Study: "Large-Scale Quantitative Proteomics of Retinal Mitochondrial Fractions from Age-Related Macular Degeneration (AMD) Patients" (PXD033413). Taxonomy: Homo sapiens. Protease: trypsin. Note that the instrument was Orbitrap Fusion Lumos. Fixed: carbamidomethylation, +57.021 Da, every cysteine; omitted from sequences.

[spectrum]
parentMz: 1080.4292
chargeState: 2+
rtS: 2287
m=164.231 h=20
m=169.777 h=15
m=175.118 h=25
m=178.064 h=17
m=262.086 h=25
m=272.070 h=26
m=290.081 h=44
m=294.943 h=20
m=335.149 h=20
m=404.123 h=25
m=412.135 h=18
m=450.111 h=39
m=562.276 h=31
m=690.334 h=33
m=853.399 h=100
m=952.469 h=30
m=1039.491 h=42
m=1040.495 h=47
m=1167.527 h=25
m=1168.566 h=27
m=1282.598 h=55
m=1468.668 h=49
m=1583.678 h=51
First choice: CECQDGENQSVYQNLCR (confidence 0.99)
Modified residues: only the fixed ones
Elemental formula: C83H130N28O34S3
Theoretical neutral mass: 2158.8466 Da
Explained intensity: 62%
Bonds covered: 9 of 16
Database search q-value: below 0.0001
Protein: Integrin beta-5 (ITGB5, P18084)
Position in protein: 498-514
Precursor neutral mass: 2158.844 Da
Order taken from the database: C1-E2, Q4-Q9, N14-L15
Peak annotations: 175.118: y1, 335.149: y2, 562.276: y4, 690.334: y5, 853.399: y6, 952.469: y7, 1039.491: y8, 290.081: b2, 450.111: b3, 272.070: b2-H2O, 262.086: a2, 404.123: int(CQD), 1040.495: y8 M+1